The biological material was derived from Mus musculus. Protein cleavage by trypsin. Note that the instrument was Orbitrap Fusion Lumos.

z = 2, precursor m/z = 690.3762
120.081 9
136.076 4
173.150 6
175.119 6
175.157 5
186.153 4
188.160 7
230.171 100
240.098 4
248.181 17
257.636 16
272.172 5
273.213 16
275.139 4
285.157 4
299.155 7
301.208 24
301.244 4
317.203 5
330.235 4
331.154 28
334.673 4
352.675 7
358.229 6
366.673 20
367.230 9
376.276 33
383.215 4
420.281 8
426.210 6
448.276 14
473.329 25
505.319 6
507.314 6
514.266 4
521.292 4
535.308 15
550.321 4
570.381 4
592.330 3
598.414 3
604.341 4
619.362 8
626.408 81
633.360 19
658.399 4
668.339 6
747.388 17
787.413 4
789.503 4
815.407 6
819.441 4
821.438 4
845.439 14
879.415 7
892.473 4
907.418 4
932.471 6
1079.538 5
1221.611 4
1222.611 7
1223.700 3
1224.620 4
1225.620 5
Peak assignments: y1 +K[+229.1629] 376.276, y2 +P 473.329, y3 +C[+57.0215] 633.360, y5 +PD 845.439, y6 +S 932.471, y7 +F 1079.538, b1 +[+229.1629]-A 301.208, b2 +F 448.276, b3 +S 535.308, b5 +PD 747.388, b6 +C[+57.0215] 907.418, a1 273.213, a2 420.281, a3 507.314, F immonium 120.081, intact tag 230.171
Proposed peptide: [+229.1629]-AFSPDC[+57.0215]PK[+229.1629]
Confidence: almost certain, 99%
Other candidates: nothing close
Mods: a TMT 6/10/11-plex tag on the N-terminus, carbamidomethylation on C6 and a TMT 6/10/11-plex tag on K8
Chemical formula: C56[13C]8H100N12[15N]2O17S
Theoretical neutral mass: 1378.7321 Da
Precursor mass error: +4.2 ppm
Cleavages seen: 6 of 7
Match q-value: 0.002
Protein match: Ubiquitin-like modifier-activating enzyme ATG7 (Atg7, Q9D906)
Location: 289-296
Peptide ends: one end was not made by the enzyme
Order not fixed by the main ion series: P4-D5